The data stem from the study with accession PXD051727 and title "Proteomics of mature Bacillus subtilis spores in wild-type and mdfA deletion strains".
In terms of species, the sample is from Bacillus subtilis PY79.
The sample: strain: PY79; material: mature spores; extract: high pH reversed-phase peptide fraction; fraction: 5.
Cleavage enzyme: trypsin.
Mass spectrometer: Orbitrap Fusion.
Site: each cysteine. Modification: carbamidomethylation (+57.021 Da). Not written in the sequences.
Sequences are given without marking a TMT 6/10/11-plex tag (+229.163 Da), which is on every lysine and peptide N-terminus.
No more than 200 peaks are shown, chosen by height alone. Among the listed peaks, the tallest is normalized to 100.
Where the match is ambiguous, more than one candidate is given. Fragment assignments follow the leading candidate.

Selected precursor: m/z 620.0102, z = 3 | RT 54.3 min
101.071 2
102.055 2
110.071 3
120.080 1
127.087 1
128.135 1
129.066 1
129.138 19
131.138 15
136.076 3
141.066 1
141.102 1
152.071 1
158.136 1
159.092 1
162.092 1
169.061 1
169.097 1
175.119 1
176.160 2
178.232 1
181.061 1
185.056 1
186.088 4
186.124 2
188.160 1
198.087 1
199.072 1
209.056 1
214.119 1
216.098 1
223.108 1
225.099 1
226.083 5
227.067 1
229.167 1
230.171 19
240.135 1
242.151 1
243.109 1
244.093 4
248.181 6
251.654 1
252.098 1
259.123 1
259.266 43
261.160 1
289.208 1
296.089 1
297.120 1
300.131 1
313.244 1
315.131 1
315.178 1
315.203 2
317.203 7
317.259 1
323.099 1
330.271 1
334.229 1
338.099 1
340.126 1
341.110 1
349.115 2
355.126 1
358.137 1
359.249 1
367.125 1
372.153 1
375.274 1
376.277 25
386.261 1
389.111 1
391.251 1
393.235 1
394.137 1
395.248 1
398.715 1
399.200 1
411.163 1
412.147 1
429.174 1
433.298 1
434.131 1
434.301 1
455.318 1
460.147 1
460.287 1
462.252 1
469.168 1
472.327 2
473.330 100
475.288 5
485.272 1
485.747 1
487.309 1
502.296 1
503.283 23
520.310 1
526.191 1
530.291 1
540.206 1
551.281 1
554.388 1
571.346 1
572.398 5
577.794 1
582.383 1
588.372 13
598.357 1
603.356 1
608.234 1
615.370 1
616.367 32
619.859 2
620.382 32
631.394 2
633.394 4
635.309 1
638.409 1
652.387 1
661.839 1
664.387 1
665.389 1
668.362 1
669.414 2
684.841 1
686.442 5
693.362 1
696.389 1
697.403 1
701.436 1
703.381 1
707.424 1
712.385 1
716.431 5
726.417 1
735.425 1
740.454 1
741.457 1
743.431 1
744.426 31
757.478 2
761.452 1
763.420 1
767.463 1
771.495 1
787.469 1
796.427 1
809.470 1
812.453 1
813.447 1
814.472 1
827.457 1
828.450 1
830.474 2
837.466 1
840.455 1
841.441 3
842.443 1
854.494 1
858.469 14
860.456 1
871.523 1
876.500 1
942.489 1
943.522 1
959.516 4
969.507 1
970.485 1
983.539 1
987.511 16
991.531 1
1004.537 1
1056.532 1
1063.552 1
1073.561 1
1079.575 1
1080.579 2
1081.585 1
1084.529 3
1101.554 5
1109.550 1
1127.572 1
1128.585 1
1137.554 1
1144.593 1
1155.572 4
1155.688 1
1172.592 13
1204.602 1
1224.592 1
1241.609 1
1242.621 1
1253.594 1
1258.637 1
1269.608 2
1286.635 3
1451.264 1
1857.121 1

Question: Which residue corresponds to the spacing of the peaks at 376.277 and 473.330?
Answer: A difference of 97.053 is observed; it matches proline (P), residue mass 97.053.

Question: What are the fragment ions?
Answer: 376.277 y1 +K; 473.330 y2 +P; 572.398 y3 +V; 686.442 y4 +N; 757.478 y5 +A; 871.523 y6 +N; 317.203 b1 +S; 503.283 b2 +W; 616.367 b3 +L; 744.426 b4 +Q; 858.469 b5 +N; 987.511 b6 +E; 1101.554 b7 +N; 1172.592 b8 +A; 1286.635 b9 +N; 359.249 y1-NH3; 455.318 y2-H2O; 554.388 y3-H2O; 669.414 y4-NH3; 740.454 y5-NH3; 854.494 y6-NH3; 983.539 y7-NH3; 485.272 b2-H2O; 598.357 b3-H2O; 726.417 b4-H2O; 840.455 b5-H2O; 841.441 b5-NH3; 969.507 b6-H2O; 970.485 b6-NH3; 1084.529 b7-NH3; 1155.572 b8-NH3; 1269.608 b9-NH3; 289.208 a1; 475.288 a2; 588.372 a3; 716.431 a4; 830.474 a5; 959.516 a6; 1073.561 a7; 1144.593 a8; 1258.637 a9; 186.088 internal NA; 186.124 internal NV-CO; 214.119 internal NV; 216.098 internal NE-CO; 226.083 internal NE-H2O; 242.151 internal LQ; 243.109 internal QN; 244.093 internal NE; 297.120 internal ENA-H2O; 300.131 internal NAN; 315.131 internal ENA; 340.126 internal NEN-H2O; 358.137 internal NEN; 372.153 internal QNE; 399.200 internal NANV; 429.174 internal NENA; 101.071 imm. Q; 102.055 imm. E; 159.092 imm. W; 230.171 whole tag; 128.135 reporter; 129.138 reporter; 131.138 reporter; 741.457 y5-NH3 isotope; 842.443 b5-NH3 isotope

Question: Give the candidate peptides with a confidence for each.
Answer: SWLQNENANVPK
Assignment confidence: secure

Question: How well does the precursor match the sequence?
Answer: A theoretical m/z of 620.0123 puts the error at -3.4 ppm.

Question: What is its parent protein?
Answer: Phosphoserine aminotransferase (serC, P80862), residues 209 to 220.

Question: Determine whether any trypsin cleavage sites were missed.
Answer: No missed sites.

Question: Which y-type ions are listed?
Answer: y1, y2, y3, y4, y5 and y6.